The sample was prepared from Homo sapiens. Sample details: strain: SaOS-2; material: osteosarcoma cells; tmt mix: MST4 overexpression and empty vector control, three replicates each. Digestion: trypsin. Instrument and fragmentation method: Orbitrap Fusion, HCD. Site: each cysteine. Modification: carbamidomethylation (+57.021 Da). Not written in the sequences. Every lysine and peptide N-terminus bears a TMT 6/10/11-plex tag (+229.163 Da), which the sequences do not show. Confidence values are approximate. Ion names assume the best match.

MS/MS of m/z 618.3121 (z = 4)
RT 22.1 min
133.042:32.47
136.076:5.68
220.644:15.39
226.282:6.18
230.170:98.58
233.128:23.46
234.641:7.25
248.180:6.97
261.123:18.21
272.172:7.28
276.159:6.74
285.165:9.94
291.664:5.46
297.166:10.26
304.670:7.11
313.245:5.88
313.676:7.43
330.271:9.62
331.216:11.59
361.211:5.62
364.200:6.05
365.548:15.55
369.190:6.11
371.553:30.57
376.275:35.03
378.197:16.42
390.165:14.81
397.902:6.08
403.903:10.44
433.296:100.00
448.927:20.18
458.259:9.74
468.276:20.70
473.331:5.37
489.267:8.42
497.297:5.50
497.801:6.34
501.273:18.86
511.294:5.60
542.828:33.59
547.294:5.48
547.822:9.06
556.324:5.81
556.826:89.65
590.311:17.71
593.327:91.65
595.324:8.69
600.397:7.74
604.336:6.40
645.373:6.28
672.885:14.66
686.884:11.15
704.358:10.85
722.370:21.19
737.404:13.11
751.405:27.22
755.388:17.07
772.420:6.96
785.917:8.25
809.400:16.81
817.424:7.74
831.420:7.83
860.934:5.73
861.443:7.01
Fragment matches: y1 = 376.275, y2 = 433.296, y3 = 593.327, y3^2 = 297.166, y4 = 722.370, y5 = 809.400, b1 = 331.216, b2 = 468.276, b2^2 = 234.641, b3^2 = 285.165, b4^2 = 313.676, b5 = 755.388, b5^2 = 378.197, b6^2 = 556.826, b6^3 = 371.553, b7^3 = 403.903, b8^2 = 686.884, b8^3 = 458.259, b9^2 = 751.405, b9^3 = 501.273, b10^2 = 831.420, y4-H2O = 704.358, b3-H2O^2 = 276.159, b4-H2O^2 = 304.670, b5-H2O^2 = 369.190, b6-H2O^2 = 547.822, internal PY-CO = 233.128, internal PY = 261.123, internal PYE = 390.165, internal TGEK = 645.373, immonium C(cam) = 133.042, immonium Y = 136.076, intact tag = 230.170
Assignment: THTGEKPYECSECGK
Probability: 99%
Molecular formula: C96[13C]12H171N24[15N]3O34S2 | Calculated mass: 2469.2237 Da | Precursor error: -1.8 ppm